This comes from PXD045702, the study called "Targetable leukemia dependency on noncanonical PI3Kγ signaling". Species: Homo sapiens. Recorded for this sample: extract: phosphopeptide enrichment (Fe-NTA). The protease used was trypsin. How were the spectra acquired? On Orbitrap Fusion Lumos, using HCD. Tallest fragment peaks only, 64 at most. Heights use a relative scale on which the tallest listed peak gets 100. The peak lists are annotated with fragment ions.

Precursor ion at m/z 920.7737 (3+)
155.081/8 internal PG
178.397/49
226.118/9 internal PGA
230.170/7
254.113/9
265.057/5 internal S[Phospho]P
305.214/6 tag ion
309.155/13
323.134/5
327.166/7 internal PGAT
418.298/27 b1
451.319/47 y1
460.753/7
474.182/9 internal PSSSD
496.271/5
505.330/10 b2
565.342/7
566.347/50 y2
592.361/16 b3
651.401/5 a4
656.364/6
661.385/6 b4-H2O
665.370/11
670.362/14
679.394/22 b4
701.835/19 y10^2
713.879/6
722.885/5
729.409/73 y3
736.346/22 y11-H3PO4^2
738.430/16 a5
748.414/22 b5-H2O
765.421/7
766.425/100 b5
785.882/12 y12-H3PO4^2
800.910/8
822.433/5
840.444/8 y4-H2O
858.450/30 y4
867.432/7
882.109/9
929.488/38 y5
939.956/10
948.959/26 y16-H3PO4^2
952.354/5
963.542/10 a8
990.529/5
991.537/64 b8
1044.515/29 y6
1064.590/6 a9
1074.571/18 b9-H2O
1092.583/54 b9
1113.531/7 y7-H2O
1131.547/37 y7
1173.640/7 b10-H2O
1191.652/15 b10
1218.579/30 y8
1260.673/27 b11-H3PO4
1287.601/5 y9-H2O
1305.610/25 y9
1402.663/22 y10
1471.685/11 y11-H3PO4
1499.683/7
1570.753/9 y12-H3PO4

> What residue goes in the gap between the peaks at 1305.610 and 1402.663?
Gap of 97.053 observed, consistent with residue mass 97.053 for proline (P).

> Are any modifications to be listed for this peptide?
Yes. Present: a TMTpro tag on the N-terminus, phosphorylation on S11 and a TMTpro tag on K21.

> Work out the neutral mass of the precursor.
With 1.00728 as the proton mass, (m/z − 1.00728) × 3 = 2759.299 Da.

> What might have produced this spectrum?
[TMTpro]-LSSSSPGATVS[Phospho]PSSSDAEYDK[TMTpro] (0.99)

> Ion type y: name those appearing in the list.
y1, y2, y3, y4, y5, y6, y7, y8, y9 and y10.

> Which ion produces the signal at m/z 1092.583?
Peak at m/z 1092.583, assigned b9: the first 9 residues (LSSSSPGAT), charge 1+.